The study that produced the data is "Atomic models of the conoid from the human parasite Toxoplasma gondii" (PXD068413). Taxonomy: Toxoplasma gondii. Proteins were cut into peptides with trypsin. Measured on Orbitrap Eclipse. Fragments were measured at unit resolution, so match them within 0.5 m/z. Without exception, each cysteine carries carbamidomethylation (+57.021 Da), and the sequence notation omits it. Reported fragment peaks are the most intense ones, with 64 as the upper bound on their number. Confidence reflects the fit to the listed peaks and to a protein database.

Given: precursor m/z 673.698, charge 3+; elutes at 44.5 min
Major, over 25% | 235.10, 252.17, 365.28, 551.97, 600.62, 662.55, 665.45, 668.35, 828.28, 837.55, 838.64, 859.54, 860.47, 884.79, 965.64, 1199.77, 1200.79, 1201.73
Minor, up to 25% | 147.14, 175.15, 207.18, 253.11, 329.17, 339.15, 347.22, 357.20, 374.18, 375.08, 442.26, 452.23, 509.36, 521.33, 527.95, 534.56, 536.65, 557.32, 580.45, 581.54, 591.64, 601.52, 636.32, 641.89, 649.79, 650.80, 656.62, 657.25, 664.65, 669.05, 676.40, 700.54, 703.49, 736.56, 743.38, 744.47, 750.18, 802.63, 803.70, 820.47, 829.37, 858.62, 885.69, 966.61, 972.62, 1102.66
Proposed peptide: NHLGVVTVPHQTAYVVER
Confidence: 99%
Mods: none; Elemental formula: C90H143N27O26; Intensity explained: 56%; Bonds covered: 13 of 17; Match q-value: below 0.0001; Protein: SPFH domain / Band 7 family protein (TGME49_222210, S8GU03); Taxon: Toxoplasma gondii; Measured neutral mass: 2018.072 Da; Stretches of unproven order: N1-H2, G4-V5, Y14-V16
Peaks accounted for:
175.15 y1
252.17 b2
347.22 b3-H2O
365.28 b3
521.33 b5
527.95 b10^2
551.97 y9^2
600.62 y10^2
649.79 y11^2
665.45 y5
669.05 b13-H2O^2
700.54 y12^2
703.49 b7-H2O
736.56 y6
750.18 y13^2
802.63 b8-H2O
803.70 b8-H2O+i
820.47 b8 or y7-NH3
828.28 y15^2
837.55 y7
838.64 y7+i
858.62 b16^2
884.79 y16^2
965.64 y8
966.61 y8+i
1102.66 y9
1199.77 y10
1200.79 y10+i